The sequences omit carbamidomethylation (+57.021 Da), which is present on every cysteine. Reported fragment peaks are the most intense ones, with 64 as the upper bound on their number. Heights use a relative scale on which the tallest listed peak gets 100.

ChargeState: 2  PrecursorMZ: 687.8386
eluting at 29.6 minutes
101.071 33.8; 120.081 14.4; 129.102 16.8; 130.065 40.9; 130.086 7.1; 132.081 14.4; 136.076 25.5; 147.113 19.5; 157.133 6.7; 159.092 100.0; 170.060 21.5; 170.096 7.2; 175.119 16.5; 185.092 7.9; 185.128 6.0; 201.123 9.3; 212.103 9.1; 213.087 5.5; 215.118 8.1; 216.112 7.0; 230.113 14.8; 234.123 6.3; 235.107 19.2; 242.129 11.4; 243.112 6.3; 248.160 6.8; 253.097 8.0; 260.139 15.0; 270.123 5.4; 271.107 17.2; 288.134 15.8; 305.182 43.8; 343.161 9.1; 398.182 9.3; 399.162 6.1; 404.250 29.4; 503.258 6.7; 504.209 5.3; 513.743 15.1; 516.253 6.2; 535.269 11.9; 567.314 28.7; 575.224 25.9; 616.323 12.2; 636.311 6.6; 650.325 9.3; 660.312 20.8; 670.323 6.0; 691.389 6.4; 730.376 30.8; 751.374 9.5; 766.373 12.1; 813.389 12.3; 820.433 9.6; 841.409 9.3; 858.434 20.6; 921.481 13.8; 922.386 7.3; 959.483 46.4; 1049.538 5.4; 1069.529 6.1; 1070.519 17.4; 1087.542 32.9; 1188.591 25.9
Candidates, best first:
  WTQTQYYVGTK (high)
Mods: none
Formula: C64H91N15O19
Calculated monoisotopic mass: 1373.6616 Da
Mass error: +0.8 ppm
Matched intensity: 58%
Ions assigned:
101.071 33.8 [imm(Q)]; 120.081 14.4 [?]; 129.102 16.8 [y1-H2O]; 130.065 40.9 [?]; 130.086 7.1 [y1-NH3]; 132.081 14.4 [?]; 136.076 25.5 [imm(Y)]; 147.113 19.5 [y1]; 157.133 6.7 [?]; 159.092 100.0 [imm(W)]; 170.060 21.5 [?]; 170.096 7.2 [?]; 175.119 16.5 [?]; 185.092 7.9 [?]; 185.128 6.0 [?]; 201.123 9.3 [?]; 212.103 9.1 [internal TQ-H2O]; 213.087 5.5 [?]; 215.118 8.1 [?]; 216.112 7.0 [?]; 230.113 14.8 [internal TQ]; 234.123 6.3 [?]; 235.107 19.2 [?]; 242.129 11.4 [?]; 243.112 6.3 [?]; 248.160 6.8 [y2]; 253.097 8.0 [?]; 260.139 15.0 [a2]; 270.123 5.4 [b2-H2O]; 271.107 17.2 [?]; 288.134 15.8 [b2]; 305.182 43.8 [y3]; 343.161 9.1 [?]; 398.182 9.3 [b3-H2O]; 399.162 6.1 [b3-NH3]; 404.250 29.4 [y4]; 503.258 6.7 [?]; 504.209 5.3 [?]; 513.743 15.1 [?]; 516.253 6.2 [?]; 535.269 11.9 [y9-H2O++]; 567.314 28.7 [y5]; 575.224 25.9 [?]; 616.323 12.2 [?]; 636.311 6.6 [?]; 650.325 9.3 [?]; 660.312 20.8 [?]; 670.323 6.0 [?]; 691.389 6.4 [?]; 730.376 30.8 [y6]; 751.374 9.5 [?]; 766.373 12.1 [?]; 813.389 12.3 [?]; 820.433 9.6 [?]; 841.409 9.3 [y7-NH3]; 858.434 20.6 [y7]; 921.481 13.8 [?]; 922.386 7.3 [?]; 959.483 46.4 [y8]; 1049.538 5.4 [?]; 1069.529 6.1 [y9-H2O]; 1070.519 17.4 [y9-NH3]; 1087.542 32.9 [y9]; 1188.591 25.9 [y10]
Probably co-isolated: DPNQTEFAQAVR [z=2] - 175.119: y1 | 213.087: b2 | 691.389: y6 | 820.433: y7 | 921.481: y8 | 1049.538: y9

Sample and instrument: Digestion of the proteins employed trypsin. Which instrument and fragmentation? Orbitrap Exploris 480 and HCD.